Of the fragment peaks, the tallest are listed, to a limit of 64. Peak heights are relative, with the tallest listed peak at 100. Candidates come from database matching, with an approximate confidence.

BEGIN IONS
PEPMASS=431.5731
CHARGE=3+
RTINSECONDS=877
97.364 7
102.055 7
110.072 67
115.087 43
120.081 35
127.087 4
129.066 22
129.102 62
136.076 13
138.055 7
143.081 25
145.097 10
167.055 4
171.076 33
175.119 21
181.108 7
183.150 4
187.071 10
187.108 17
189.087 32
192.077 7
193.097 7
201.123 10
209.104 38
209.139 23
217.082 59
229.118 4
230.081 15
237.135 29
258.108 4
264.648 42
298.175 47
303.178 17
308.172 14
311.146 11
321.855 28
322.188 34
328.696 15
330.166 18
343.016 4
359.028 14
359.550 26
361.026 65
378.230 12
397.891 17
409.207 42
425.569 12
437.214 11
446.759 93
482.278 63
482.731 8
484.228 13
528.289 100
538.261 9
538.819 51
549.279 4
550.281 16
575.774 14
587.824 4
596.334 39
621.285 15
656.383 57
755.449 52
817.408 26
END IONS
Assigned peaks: H immonium = 110.072, int(GA) = 129.066, y(1) = 175.119, int(AH-CO) = 181.108, a(2) = 189.087, int(DL-CO) = 201.123, int(AH) = 209.104, int(HV-CO) = 209.139, b(2) = 217.082, int(DL) = 229.118, int(HV) = 237.135, y(5)^2 = 264.648, y(3) = 303.178, int(AHV) = 308.172, y(9)^3 = 321.855, int(LAH) = 322.188, y(6)^2 = 328.696, b(3) = 330.166, y(10)^3 = 359.550, y(7)^2 = 378.230, y(11)^3 = 397.891, parent-H2O^3 = 425.569, int(DLAH) = 437.214, y(8)^2 = 446.759, y(9)^2 = 482.278, y(5) = 528.289, b(5) = 538.261, y(10)^2 = 538.819, y(11)-NH3^2 = 587.824, y(11)^2 = 596.334, y(6) = 656.383, y(7) = 755.449
Likeliest peptide: TDLAHVKPQGAR (confident, 99%)
PTMs: none
Monoisotopic mass: 1291.6997 Da
Share of listed intensity explained: 63%
Cleavages seen: 9 of 11
Neutral mass: 1291.697 Da

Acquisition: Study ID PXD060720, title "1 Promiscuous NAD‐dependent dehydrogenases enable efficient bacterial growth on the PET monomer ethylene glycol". Derived from Paracoccus denitrificans SD1. Conditions of this sample: material: cells. Proteolysis was carried out with trypsin. How were the spectra acquired? On Orbitrap Exploris 480, using HCD.